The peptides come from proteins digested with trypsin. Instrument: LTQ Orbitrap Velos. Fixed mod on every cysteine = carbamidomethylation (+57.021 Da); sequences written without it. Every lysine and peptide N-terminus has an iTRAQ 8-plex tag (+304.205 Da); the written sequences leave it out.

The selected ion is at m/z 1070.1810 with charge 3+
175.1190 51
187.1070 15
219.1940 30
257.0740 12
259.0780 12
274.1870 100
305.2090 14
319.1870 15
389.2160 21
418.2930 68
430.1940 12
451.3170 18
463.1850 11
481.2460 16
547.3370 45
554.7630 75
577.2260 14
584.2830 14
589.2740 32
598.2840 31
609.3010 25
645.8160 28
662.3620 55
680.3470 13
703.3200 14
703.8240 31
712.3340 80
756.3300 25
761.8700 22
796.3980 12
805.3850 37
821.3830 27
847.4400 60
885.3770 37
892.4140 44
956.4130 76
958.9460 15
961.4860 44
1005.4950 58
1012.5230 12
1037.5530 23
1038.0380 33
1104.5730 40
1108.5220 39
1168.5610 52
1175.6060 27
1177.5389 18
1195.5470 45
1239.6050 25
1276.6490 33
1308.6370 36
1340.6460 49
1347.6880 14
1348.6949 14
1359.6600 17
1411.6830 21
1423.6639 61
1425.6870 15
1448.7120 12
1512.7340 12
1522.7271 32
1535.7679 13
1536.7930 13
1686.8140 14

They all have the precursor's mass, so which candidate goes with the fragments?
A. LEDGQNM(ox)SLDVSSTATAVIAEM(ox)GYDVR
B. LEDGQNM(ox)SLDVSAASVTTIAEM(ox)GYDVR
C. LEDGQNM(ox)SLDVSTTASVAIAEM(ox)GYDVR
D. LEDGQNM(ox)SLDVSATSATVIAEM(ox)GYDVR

LEDGQNM(ox)SLDVSSTATAVIAEM(ox)GYDVR, option A. How many b and y ions match? 23 for A, 18 for B, 19 for C and 20 for D.

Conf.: confident
Labelled peaks: 175.12 is y1, 187.11 is int. VS, 274.19 is y2, 305.21 is cleaved tag, 389.22 is y3, 418.29 is b1, 463.19 is int. M(ox)SLD, 547.34 is b2, 609.30 is y5, 662.36 is b3, 756.33 is y6, 847.44 is b5, 885.38 is y7, 892.41 is y8-CH4SO, 956.41 is y8, 961.49 is b6, 1005.50 is y9-CH4SO, 1108.52 is b7, 1168.56 is y10, 1175.61 is y11-CH4SO, 1177.54 is b8-H2O, 1195.55 is b8, 1239.61 is y11, 1276.65 is y12-CH4SO, 1308.64 is b9, 1340.65 is y12, 1347.69 is y13-CH4SO, 1348.69 is y13-CH4SO isotope, 1359.66 is b10-CH4SO, 1411.68 is y13, 1423.66 is b10, 1512.73 is y14, 1522.73 is b11, 1535.77 is y15-CH4SO, 1686.81 is y16